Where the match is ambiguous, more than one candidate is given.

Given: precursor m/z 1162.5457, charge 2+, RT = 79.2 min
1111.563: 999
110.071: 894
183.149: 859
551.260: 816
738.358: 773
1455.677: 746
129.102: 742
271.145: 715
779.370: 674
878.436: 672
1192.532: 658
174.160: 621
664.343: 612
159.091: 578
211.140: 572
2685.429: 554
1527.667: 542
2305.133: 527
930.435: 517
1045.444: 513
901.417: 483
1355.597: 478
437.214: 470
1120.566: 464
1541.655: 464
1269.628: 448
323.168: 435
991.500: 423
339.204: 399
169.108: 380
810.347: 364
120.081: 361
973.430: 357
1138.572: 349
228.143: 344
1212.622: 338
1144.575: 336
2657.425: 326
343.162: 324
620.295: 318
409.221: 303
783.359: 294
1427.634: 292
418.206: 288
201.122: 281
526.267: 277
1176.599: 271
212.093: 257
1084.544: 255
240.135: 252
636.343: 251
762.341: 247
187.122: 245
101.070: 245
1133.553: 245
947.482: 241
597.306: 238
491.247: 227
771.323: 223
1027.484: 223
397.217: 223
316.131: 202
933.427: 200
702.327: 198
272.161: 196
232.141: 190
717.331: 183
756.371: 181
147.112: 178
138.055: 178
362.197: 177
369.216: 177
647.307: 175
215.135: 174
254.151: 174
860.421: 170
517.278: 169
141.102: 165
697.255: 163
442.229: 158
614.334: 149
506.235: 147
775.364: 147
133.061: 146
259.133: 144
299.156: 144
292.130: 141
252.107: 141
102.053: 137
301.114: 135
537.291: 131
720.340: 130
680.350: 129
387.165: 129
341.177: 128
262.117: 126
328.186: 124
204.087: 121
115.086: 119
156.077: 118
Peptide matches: {"SLAPIWEATYFDFYEESQK": "very high, 99%"}
Mods: none
Mass error: +3.6 ppm
Matched intensity: 20%
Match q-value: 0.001
Precursor neutral mass: 2323.077 Da
Stretches of unproven order: S1-L2, I5-E7, A8-T9, S17-Q18
Fragment ions:
147.11,y_1
362.20,y_3
491.25,y_4
620.30,y_5
783.36,y_6
930.44,y_7
1045.44,y_8
1192.53,y_9
1355.60,y_10
1527.67,y_12
201.12,b_2
272.16,b_3
369.22,b_4
129.10,y_1-H2O
254.15,b_3-H2O
101.07,imm Q
120.08,imm F
159.09,imm W

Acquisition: Proteolysis was carried out with trypsin.